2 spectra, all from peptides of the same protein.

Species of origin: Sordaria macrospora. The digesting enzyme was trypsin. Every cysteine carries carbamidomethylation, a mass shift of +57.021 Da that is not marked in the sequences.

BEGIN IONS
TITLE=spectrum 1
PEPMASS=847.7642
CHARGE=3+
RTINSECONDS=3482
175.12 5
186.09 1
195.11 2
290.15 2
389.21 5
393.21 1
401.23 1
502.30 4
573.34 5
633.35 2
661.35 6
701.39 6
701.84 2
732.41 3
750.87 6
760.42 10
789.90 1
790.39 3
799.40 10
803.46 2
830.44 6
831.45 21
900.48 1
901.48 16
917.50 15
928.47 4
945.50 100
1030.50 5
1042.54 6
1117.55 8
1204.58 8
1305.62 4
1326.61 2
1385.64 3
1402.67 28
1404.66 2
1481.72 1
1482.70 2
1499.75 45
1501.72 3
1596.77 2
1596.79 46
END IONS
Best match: MRLPYVANPPPTSSEAEQAIVDR, probability 99%
Marked peaks:
175.12	y1
186.09	AN internal
195.11	y3²⁺
290.15	y2
389.21	y3
393.21	PPPT internal
401.23	b3
502.30	y4
573.34	y5
633.35	a5
661.35	b5
701.39	y6
701.84	y13²⁺
760.42	b6
789.90	y15-H2O²⁺
790.39	y15-NH3²⁺
803.46	a7
830.44	y7
831.45	b7
901.48	y8
917.50	a8
928.47	b8-NH3
945.50	b8
1030.50	y9
1042.54	b9
1117.55	y10
1204.58	y11
1305.62	y12
1385.64	y13-NH3
1402.67	y13
1481.72	y14-H2O
1482.70	y14-NH3
1499.75	y14
1596.79	y15

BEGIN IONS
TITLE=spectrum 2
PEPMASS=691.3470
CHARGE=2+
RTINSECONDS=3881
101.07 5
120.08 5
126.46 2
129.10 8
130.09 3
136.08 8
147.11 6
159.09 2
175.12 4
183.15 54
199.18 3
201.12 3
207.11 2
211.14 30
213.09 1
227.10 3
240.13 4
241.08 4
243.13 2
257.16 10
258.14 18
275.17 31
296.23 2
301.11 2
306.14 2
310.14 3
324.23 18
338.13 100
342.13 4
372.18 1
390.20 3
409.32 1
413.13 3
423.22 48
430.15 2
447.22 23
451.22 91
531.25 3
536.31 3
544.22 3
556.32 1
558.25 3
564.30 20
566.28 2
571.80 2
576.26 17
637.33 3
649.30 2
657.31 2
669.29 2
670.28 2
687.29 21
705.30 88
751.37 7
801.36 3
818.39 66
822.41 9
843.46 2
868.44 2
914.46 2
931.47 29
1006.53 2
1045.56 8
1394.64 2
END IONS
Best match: [-17.0265]-QEPLLIEEGDQK, probability 99%
Marked peaks:
101.07	imm Q
129.10	y1-H2O
130.09	y1-NH3
147.11	y1
183.15	PL-CO internal
211.14	PL internal
213.09	a2
227.10	EP internal
241.08	b2
243.13	IE internal
257.16	y2-H2O
258.14	y2-NH3
275.17	y2
301.11	GDQ internal
310.14	a3
324.23	PLL internal
338.13	b3
390.20	y3
423.22	a4
447.22	y4
451.22	b4
536.31	a5
558.25	y5-H2O
564.30	b5
576.26	y5
687.29	y6-H2O
705.30	y6
801.36	y7-NH3
818.39	y7
931.47	y8

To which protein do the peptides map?
Carboxymuconolactone decarboxylase-like domain-containing protein (SMACR_06509, A0A8S8ZHJ2).

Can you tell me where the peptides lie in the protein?
MRLPYVANPPPTSSEAEQAIVDR (155-177), QEPLLIEEGDQK (264-275).

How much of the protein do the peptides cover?
10% coverage, from 35 of 351 residues.